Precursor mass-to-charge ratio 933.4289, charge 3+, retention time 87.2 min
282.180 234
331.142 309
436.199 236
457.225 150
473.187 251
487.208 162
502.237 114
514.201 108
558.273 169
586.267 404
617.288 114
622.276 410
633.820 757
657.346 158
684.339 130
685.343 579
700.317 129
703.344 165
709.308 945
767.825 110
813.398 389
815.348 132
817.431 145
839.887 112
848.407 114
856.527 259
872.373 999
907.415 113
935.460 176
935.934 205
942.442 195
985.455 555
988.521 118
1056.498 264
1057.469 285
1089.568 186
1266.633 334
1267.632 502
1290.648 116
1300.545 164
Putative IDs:
1) VEEDIVQEDGGEMTPLALYSWC(cam)TR | near certain, 99%
Chemical formula: C120H184N30O43S2
Theoretical neutral mass: 2797.2575 Da
Bond coverage: 15 of 23
Precursor neutral mass: 2797.265 Da
Order taken from the database: V1-D4, G10-E12, P15-L16, C22-R24
Marked peaks: 872.373 = y6+, 709.308 = y5+, 633.820 = y10++, 685.343 = b6+, 985.455 = y7+, 1267.632 = y10+ isotope, 622.276 = y4+, 586.267 = b5+, 813.398 = b7+, 1266.633 = y10+, 1057.469 = b9+, 1056.498 = y8+, 473.187 = b4+, 436.199 = y3+, 282.180 = internal PLA, 942.442 = b8+, 558.273 = a5+, 1300.545 = b12+, 657.346 = a6+, 684.339 = y11++
Further peaks fit a co-eluting peptide: AVC(cam)MLSNTTAIAEAWAR (2+), giving 331.142 = b3+, 988.521 = y9+, 1089.568 = y10+, 1290.648 = y12+

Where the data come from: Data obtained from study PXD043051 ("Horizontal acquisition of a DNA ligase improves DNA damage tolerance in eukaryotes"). Species sampled: Adineta vaga. Recorded for this sample: material: whole animal soluble protein extract. The digest was prepared with trypsin. Instrument: timsTOF Pro.